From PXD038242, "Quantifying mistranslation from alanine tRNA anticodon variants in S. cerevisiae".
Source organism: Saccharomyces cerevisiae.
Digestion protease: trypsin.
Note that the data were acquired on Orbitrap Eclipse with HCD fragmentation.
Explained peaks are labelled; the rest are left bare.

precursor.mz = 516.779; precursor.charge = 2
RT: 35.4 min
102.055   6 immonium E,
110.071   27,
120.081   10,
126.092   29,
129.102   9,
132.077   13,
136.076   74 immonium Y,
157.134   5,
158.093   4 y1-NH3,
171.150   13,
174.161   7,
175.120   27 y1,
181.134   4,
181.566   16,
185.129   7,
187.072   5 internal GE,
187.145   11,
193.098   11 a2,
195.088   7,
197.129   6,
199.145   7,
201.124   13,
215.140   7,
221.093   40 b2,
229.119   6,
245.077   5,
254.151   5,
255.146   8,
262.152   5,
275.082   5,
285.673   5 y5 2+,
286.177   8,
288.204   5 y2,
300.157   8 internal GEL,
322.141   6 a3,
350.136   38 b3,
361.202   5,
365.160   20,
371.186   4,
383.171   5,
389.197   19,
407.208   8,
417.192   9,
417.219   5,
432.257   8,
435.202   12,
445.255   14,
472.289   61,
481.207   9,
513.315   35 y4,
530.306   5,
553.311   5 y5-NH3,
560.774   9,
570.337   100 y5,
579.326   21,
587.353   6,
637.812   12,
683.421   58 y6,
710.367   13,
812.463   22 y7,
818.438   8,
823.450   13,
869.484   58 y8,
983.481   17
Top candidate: YGELGPQIR (confident)
Formula: C46H73N13O14
Calculated monoisotopic mass: 1031.5400 Da
Intensity explained: 50%
Protein's organism: Saccharomyces cerevisiae
Precursor neutral mass: 1031.543 Da
Residues whose order the peaks leave open: P6-Q7